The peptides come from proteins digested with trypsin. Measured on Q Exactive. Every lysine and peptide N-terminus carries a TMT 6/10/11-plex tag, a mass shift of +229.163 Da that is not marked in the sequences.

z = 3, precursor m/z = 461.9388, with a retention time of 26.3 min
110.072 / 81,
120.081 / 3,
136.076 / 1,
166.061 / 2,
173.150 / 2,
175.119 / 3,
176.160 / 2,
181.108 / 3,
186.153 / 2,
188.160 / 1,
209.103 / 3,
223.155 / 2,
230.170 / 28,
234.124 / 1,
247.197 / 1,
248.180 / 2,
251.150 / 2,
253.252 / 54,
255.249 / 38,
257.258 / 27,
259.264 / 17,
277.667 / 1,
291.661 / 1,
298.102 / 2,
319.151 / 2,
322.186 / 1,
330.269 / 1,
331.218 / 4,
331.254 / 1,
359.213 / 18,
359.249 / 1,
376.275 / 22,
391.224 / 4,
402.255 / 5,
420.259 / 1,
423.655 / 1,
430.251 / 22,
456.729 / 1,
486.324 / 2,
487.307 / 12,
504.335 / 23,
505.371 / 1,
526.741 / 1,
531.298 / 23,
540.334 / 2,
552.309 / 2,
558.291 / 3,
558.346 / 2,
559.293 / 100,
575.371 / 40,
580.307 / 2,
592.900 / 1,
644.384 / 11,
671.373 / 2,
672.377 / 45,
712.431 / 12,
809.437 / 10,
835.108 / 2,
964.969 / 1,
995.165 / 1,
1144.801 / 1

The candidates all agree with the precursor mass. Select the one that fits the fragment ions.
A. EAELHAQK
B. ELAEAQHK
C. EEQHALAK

The answer is A, EAELHAQK.

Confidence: very high, 99%
Assignments: 110.072 = immonium H, 181.108 = internal-HA-28, 209.103 = internal-HA, 223.155 = internal-LH-28, 230.170 = tag ion, 251.150 = internal-LH, 322.186 = internal-LHA, 331.218 = a1, 359.213 = b1, 359.249 = y1-17, 376.275 = y1, 402.255 = a2, 430.251 = b2, 486.324 = y2-18, 487.307 = y2-17, 504.335 = y2, 531.298 = a3, 558.346 = y3-17, 559.293 = b3, 575.371 = y3, 644.384 = a4, 672.377 = b4, 712.431 = y4, 809.437 = b5